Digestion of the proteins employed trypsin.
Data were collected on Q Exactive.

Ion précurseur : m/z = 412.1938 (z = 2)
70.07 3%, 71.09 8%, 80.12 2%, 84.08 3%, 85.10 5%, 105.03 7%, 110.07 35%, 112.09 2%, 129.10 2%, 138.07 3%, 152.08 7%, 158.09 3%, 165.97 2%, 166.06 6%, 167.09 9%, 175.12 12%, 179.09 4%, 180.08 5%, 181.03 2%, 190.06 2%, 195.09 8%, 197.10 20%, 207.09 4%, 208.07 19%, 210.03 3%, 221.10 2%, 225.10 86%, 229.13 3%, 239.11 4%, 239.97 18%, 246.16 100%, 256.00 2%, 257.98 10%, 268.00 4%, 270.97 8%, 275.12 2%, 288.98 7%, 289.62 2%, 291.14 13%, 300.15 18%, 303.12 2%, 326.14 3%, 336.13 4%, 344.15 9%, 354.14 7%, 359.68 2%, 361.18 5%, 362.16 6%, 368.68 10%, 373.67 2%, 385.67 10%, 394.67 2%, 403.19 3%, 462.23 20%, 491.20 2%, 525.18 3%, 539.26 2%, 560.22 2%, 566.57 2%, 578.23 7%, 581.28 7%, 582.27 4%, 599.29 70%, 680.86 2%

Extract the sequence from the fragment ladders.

The precursor, m/z 412.1938 with charge state 2+, has neutral mass 822.373 Da.

For the y series, read from the C-terminus and start from water plus a proton (19.018):
y1 175.12: +156.10 = R
y2 246.16: +71.04 = A
y3 361.18: +115.02 = D
y4 462.23: +101.05 = T
y5 599.29: +137.06 = H
Intact peptide (MH+) less the final y ion: 224.09 = possibly H + S (order not shown)

b ions read from the N-terminal end; the starting point is a proton (1.007):
b2 225.10: +224.09 = possibly H + S (order not shown)
b3 362.16: +137.06 = H
b5 578.23: +216.07 = possibly D + T, or E + S (order not shown)
The whole peptide (MH+ - H2O) lies 227.14 above the last b ion, matching possibly A + R, or L/I + N, or Q + V (order not shown)

These steps get as far as [gap 224.09]HTDAR, leaving the gaps open.

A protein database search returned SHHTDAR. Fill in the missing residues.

Gap 224.09 -> SH (224.091)
Calculated mass 822.373 Da; observed 822.373 Da.

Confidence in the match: 0.99
Peak annotations:
m/z 246.16: y2
m/z 225.10: b2
m/z 599.29: y5
m/z 110.07: Imm-H
m/z 462.23: y4
m/z 197.10: a2
m/z 300.15: y5 2+
m/z 291.14: y5-H2O 2+
m/z 175.12: y1
m/z 368.68: y6 2+
m/z 344.15: b3-H2O
m/z 354.14: internal-HTD
m/z 581.28: y5-H2O
m/z 578.23: b5
m/z 362.16: b3
m/z 361.18: y3
m/z 239.11: internal-HT
m/z 207.09: b2-H2O
m/z 336.13: internal-HTD-H2O
m/z 158.09: y1-NH3
m/z 229.13: y2-NH3
m/z 403.19: precursor-H2O 2+
m/z 491.20: internal-HHTD
m/z 560.22: b5-H2O
m/z 359.68: y6-H2O 2+
m/z 221.10: internal-HT-H2O
m/z 112.09: Imm-R-NH3
m/z 275.12: internal-HH
m/z 289.62: b5 2+